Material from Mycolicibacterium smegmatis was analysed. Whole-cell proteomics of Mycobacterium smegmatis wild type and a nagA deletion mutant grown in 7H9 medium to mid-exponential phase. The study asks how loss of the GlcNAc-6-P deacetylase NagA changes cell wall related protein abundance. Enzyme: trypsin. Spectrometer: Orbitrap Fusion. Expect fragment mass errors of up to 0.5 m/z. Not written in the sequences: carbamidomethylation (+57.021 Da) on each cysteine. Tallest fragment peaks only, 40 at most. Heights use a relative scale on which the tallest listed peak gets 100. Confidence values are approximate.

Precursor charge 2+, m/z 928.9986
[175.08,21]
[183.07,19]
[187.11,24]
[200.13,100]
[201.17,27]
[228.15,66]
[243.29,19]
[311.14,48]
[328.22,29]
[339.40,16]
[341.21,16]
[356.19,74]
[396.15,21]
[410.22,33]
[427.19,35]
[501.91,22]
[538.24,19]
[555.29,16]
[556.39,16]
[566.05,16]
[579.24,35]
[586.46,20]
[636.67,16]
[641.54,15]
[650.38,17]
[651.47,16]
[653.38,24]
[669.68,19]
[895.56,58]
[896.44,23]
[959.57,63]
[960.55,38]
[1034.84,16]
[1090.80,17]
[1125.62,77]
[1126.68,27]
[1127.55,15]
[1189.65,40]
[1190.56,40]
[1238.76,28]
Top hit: NLQAQITEPVLASLM(ox)GR, almost certain, 99%
Formula: C79H137N23O26S | Matched intensity: 49% | Bond coverage: 8 of 16 | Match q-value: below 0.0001 | Protein: Acyl-acyl-carrier protein desaturase DesA2 (desA2, I7GF12) | Taxon: Mycolicibacterium smegmatis | Precursor neutral mass: 1855.983 Da
Fragment assignments:
[175.08,21] (y1)
[183.07,19] (none)
[187.11,24] (none)
[200.13,100] (a2)
[201.17,27] (none)
[228.15,66] (b2)
[243.29,19] (none)
[311.14,48] (none)
[328.22,29] (a3)
[339.40,16] (none)
[341.21,16] (none)
[356.19,74] (b3)
[396.15,21] (none)
[410.22,33] (b4-NH3)
[427.19,35] (b4)
[501.91,22] (none)
[538.24,19] (b5-NH3)
[555.29,16] (b5)
[556.39,16] (none)
[566.05,16] (none)
[579.24,35] (y5)
[586.46,20] (y11-H2O++)
[636.67,16] (none)
[641.54,15] (none)
[650.38,17] (y6 or b6-H2O)
[651.47,16] (none)
[653.38,24] (none)
[669.68,19] (none)
[895.56,58] (none)
[896.44,23] (none)
[959.57,63] (y9)
[960.55,38] (y9 isotope)
[1034.84,16] (none)
[1090.80,17] (none)
[1125.62,77] (none)
[1126.68,27] (none)
[1127.55,15] (none)
[1189.65,40] (y11)
[1190.56,40] (none)
[1238.76,28] (none)